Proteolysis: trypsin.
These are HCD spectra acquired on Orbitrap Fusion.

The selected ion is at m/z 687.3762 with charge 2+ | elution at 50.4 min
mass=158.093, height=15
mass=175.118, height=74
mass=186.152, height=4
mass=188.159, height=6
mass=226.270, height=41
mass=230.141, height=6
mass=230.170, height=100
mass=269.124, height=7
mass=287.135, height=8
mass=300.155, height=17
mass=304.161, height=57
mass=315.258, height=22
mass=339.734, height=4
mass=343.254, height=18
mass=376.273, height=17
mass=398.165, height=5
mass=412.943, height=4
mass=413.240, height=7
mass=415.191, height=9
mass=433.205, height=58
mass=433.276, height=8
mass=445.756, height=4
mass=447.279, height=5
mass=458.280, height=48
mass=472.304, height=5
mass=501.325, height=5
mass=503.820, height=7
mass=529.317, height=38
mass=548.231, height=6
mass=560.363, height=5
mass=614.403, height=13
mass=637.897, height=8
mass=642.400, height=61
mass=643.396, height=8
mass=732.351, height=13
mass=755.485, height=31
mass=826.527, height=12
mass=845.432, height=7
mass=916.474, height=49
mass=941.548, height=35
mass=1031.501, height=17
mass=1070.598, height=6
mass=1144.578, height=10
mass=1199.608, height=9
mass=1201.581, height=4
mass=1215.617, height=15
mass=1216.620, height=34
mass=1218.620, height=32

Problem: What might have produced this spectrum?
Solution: [+229.1629]-LDALLADEER
Est. probability: 0.99
Also possible: none found

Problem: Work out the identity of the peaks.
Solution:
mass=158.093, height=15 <y1-NH3>
mass=175.118, height=74 <y1>
mass=186.152, height=4 <?>
mass=188.159, height=6 <?>
mass=226.270, height=41 <?>
mass=230.141, height=6 <?>
mass=230.170, height=100 <intact tag>
mass=269.124, height=7 <?>
mass=287.135, height=8 <y2-NH3>
mass=300.155, height=17 <DAL internal>
mass=304.161, height=57 <y2>
mass=315.258, height=22 <a1>
mass=339.734, height=4 <?>
mass=343.254, height=18 <b1>
mass=376.273, height=17 <?>
mass=398.165, height=5 <?>
mass=412.943, height=4 <?>
mass=413.240, height=7 <DALL internal>
mass=415.191, height=9 <y3-H2O>
mass=433.205, height=58 <y3>
mass=433.276, height=8 <?>
mass=445.756, height=4 <?>
mass=447.279, height=5 <?>
mass=458.280, height=48 <b2>
mass=472.304, height=5 <?>
mass=501.325, height=5 <a3>
mass=503.820, height=7 <?>
mass=529.317, height=38 <b3>
mass=548.231, height=6 <y4>
mass=560.363, height=5 <?>
mass=614.403, height=13 <a4>
mass=637.897, height=8 <?>
mass=642.400, height=61 <b4>
mass=643.396, height=8 <?>
mass=732.351, height=13 <y6>
mass=755.485, height=31 <b5>
mass=826.527, height=12 <b6>
mass=845.432, height=7 <y7>
mass=916.474, height=49 <y8>
mass=941.548, height=35 <b7>
mass=1031.501, height=17 <y9>
mass=1070.598, height=6 <b8>
mass=1144.578, height=10 <?>
mass=1199.608, height=9 <?>
mass=1201.581, height=4 <?>
mass=1215.617, height=15 <?>
mass=1216.620, height=34 <?>
mass=1218.620, height=32 <?>

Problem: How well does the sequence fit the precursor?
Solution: Expected m/z 687.3773; deviation -1.6 ppm.